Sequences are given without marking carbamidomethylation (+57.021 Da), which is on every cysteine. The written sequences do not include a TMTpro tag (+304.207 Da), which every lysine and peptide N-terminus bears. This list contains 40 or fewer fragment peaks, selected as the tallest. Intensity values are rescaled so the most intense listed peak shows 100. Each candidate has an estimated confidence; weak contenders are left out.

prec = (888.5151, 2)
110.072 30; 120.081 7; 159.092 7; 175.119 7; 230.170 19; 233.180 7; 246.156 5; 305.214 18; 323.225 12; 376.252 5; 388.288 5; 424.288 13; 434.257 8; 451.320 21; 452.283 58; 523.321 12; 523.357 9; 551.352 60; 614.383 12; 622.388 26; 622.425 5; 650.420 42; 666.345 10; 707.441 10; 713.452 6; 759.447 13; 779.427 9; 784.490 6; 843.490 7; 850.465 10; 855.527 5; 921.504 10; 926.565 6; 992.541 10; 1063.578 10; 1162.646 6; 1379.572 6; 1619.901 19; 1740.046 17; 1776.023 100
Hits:
1. ETMLAAAAVYK [0.99]
PTMs: only the fixed ones
Explained intensity: 38%
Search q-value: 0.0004
Protein match: Arginine-hydroxylase NDUFAF5, mitochondrial (NDUFAF5, A0A9F2N711)
Organism: Python bivittatus
Fragment assignments: 305.214 -> cleaved tag, 434.257 -> b1, 451.320 -> y1, 614.383 -> y2, 666.345 -> b3, 713.452 -> y3, 779.427 -> b4, 784.490 -> y4, 850.465 -> b5, 855.527 -> y5, 921.504 -> b6, 926.565 -> y6, 992.541 -> b7, 1063.578 -> b8, 1162.646 -> b9, 1776.023 -> p

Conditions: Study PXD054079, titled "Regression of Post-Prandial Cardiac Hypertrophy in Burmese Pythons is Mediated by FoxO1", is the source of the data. The sample under study is from Python bivittatus. Proteolysis was carried out with trypsin. Note that the instrument was Q Exactive HF-X. Where isotope peaks gave a fragment's charge, it was converted to its singly charged m/z.